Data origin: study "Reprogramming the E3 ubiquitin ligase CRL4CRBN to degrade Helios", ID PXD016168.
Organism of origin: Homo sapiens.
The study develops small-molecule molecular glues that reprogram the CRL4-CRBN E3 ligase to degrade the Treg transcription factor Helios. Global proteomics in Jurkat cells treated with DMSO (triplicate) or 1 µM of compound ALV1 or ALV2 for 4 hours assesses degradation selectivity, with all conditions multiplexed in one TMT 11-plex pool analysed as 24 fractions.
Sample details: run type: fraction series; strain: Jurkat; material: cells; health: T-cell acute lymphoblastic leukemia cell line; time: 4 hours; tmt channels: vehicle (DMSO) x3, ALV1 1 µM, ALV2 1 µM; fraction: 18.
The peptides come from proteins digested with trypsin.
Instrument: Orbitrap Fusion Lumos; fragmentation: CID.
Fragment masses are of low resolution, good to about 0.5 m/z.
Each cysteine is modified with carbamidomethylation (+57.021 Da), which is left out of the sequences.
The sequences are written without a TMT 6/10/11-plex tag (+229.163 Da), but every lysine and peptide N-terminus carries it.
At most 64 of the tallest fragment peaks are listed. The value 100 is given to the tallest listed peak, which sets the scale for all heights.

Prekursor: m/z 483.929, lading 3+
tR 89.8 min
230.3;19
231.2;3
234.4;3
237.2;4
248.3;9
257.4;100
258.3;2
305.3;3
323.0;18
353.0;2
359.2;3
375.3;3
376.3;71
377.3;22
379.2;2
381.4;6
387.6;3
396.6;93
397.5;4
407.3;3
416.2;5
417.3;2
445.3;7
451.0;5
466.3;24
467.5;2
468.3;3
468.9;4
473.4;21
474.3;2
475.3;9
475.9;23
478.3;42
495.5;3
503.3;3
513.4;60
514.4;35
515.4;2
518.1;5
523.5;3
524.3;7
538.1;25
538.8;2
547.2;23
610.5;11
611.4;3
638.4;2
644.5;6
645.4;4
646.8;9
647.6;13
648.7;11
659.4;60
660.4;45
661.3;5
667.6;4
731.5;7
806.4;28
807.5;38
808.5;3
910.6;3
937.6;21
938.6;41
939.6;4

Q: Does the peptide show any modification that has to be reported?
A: The answer is no.

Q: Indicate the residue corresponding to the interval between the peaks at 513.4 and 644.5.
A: The distance between the peaks is 131.1, which fits the residue mass of methionine (M), 131.0.

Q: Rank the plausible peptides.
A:
- WAGDFMHK: 0.98

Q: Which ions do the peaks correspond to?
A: y1 = 376.3; y2 = 513.4; y2^2+ = 257.4; y3 = 644.5; y3^2+ = 323.0; y4^2+ = 396.6; b1 = 416.2; b4 = 659.4; b5 = 806.4; b6 = 937.6; b7^2+ = 538.1; y6-H2O^2+ = 473.4; precursor-H2O^3+ = 478.3; y1 isotope = 377.3

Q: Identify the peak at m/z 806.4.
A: m/z 806.4 represents b5, namely the first 5 residues (WAGDF), charge 1+.

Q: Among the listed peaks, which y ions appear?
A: y1, y2, y3 and y4.